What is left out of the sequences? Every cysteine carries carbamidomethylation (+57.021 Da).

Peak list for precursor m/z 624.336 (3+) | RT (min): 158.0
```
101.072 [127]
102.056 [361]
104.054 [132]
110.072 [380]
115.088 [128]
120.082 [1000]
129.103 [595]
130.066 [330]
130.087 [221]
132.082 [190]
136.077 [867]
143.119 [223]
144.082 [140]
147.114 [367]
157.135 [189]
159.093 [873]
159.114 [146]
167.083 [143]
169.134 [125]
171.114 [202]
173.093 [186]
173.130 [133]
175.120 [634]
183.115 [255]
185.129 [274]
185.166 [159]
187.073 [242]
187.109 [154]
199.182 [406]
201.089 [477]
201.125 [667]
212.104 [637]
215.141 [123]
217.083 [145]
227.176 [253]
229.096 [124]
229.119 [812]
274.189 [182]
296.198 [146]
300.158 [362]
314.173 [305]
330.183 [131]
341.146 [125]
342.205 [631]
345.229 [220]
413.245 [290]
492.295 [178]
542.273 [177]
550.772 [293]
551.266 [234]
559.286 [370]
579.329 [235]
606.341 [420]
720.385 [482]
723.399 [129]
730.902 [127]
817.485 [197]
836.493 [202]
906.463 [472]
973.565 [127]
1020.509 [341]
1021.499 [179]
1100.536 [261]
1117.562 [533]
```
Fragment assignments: 175.120 is y1, 274.189 is y2, 345.229 is y3, 492.295 is y4, 606.341 is y5, 720.385 is y6, 906.463 is y7, 1020.509 is y8, 1117.562 is y9, 559.286 is y9^2+, 229.119 is b2, 342.205 is b3, 1100.536 is y9-NH3, 550.772 is y9-NH3^2+, 201.125 is a2, 143.119 is int(AV-CO), 157.135 is int(LA-CO), 171.114 is int(AV), 173.093 is int(AE-CO), 185.129 is int(LA), 199.182 is int(LL-CO), 201.089 is int(AE), 212.104 is int(PN), 227.176 is int(LL), 229.096 is int(NN), 300.158 is int(AEV), 314.173 is int(LAE), 413.245 is int(DLLA), 102.056 is immonium E, 120.082 is immonium F, 159.093 is immonium W
Matches: {"LDLLAEVPNWNNFAVR": 0.99}
Chemical formula: C86H131N23O24
Matched intensity: 64%
Source protein: SAM complex subunit (SAM35, A0A1D8PFY3)
Organism: Candida albicans
Measured neutral mass: 1869.986 Da
Stretches of unproven order: L1-D2, L4-V7

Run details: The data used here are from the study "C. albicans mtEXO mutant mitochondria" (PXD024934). Species sampled: Candida albicans. Recorded for this sample: material: isolated mitochondria; extract: FASP trypsin digest. The digest was prepared with trypsin. The fragmentation method was HCD, and the measurements were made on LTQ Orbitrap Elite.